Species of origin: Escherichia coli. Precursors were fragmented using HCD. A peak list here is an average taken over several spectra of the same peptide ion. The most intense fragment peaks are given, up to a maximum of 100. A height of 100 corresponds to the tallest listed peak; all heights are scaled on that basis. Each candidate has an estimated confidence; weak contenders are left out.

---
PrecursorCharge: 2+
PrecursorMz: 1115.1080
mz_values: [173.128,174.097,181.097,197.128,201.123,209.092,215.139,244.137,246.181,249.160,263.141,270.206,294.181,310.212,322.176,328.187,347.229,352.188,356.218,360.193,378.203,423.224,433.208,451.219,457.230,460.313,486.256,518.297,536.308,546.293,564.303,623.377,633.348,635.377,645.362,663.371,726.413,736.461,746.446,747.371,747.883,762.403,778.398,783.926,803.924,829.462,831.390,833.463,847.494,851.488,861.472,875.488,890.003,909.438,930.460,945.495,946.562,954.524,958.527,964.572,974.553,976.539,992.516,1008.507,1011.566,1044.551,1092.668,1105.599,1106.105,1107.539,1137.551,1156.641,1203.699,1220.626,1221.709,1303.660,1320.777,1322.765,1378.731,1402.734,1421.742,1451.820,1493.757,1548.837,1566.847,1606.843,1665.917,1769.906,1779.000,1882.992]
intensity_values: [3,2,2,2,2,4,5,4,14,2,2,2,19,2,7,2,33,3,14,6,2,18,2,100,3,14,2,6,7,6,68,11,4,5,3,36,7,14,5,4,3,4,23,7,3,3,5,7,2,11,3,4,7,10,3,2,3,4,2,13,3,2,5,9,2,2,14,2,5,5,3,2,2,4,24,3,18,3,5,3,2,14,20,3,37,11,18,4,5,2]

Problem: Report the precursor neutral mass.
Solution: Neutral mass = 2 × (m/z − 1.00728) = 2228.201 Da.

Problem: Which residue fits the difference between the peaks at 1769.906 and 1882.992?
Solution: Subtraction gives 113.086, which matches the residue mass of leucine or isoleucine (L/I) (113.084).

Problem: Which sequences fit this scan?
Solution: Q[Gln->pyro-Glu]PLELVDMVEKLDLYITVK (99%)

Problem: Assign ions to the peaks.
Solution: TV-CO internal = 173.128, a_2 = 181.097, IT-H2O internal = 197.128, TV internal = 201.123, b_2 = 209.092, IT internal = 215.139, y_2 = 246.181, a_3 = 294.181, b_3 = 322.176, LVD internal = 328.187, y_3 = 347.229, LEL internal = 356.218, YIT-H2O internal = 360.193, YIT internal = 378.203, a_4 = 423.224, b_4-H2O = 433.208, b_4 = 451.219, ELVD internal = 457.230, y_4 = 460.313, EKLD internal = 486.256, a_5 = 536.308, b_5-H2O = 546.293, b_5 = 564.303, y_5 = 623.377, a_6 = 635.377, b_6-H2O = 645.362, b_6 = 663.371, y_12^2 = 726.413, y_6 = 736.461, b_7 = 778.398, y_13^2 = 783.926, b_14^2 = 803.924, y_14^2 = 833.463, y_7 = 851.488, y_15^2 = 890.003, b_8 = 909.438, y_8-H2O = 946.562, y_16^2 = 954.524, y_8 = 964.572, b_17^2 = 992.516, b_9 = 1008.507, y_9 = 1092.668, prec-H2O^2 = 1106.105, b_10 = 1137.551, y_10-H2O = 1203.699, y_10 = 1221.709, y_11 = 1320.777, b_12 = 1378.731, y_12 = 1451.820, b_13 = 1493.757, y_13-H2O = 1548.837, y_13 = 1566.847, b_14 = 1606.843, y_14 = 1665.917, b_15 = 1769.906, y_15 = 1779.000, b_16 = 1882.992

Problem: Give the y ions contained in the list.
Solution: y2, y3, y4, y5, y6, y7, y8, y9, y10, y11, y12, y13, y14, y15 and y16.

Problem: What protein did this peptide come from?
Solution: Small ribosomal subunit protein uS9 (rpsI, P0A7X3), residues 50 to 68.

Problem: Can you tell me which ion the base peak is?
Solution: Assignment for m/z 451.219: b_4, i.e. the first 4 residues (QPLE), charge 1+.